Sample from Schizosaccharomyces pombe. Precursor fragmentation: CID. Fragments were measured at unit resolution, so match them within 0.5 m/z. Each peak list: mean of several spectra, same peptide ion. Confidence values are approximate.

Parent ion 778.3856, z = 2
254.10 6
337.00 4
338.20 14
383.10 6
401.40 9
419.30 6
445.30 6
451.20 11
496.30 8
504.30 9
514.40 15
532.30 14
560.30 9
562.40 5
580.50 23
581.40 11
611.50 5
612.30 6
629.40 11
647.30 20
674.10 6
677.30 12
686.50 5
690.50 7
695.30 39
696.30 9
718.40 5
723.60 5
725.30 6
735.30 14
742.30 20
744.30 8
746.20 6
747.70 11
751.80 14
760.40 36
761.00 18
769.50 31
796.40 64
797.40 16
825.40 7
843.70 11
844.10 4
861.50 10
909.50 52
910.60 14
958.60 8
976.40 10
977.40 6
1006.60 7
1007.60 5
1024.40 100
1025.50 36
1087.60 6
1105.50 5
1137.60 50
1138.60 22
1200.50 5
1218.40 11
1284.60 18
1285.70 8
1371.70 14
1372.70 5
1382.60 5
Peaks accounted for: [(338.20, "y2"), (451.20, "y3"), (580.50, "y4"), (695.30, "y5"), (796.40, "y6"), (909.50, "y7"), (1024.40, "y8"), (1137.60, "y9"), (1284.60, "y10"), (1371.70, "y11"), (686.50, "y11^2+"), (419.30, "b4"), (532.30, "b5"), (647.30, "b6"), (760.40, "b7"), (861.50, "b8"), (976.40, "b9"), (1105.50, "b10"), (562.40, "y4-H2O"), (677.30, "y5-H2O"), (1006.60, "y8-H2O"), (560.30, "y9-H2O^2+"), (254.10, "b3-H2O"), (514.40, "b5-H2O"), (629.40, "b6-H2O"), (742.30, "b7-H2O"), (1087.60, "b10-H2O"), (1200.50, "b11-H2O"), (504.30, "a5"), (769.50, "precursor-H2O^2+"), (581.40, "y4 13C"), (696.30, "y5 13C"), (797.40, "y6 13C"), (910.60, "y7 13C"), (977.40, "b9 13C"), (1007.60, "y8-H2O 13C"), (1025.50, "y8 13C"), (1138.60, "y9 13C"), (1285.70, "y10 13C"), (1372.70, "y11 13C")]
First choice: SPSFLDLTDELYR (prob. 99%)
Explained intensity: 80%; Cleavages seen: 10 of 12; Protein match: SAGA complex/NuA4 acetyltransferase complex subunit Tra1 (tra1, Q9HFE8); Organism: Schizosaccharomyces pombe; Order taken from the database: S1-P2, Y12-R13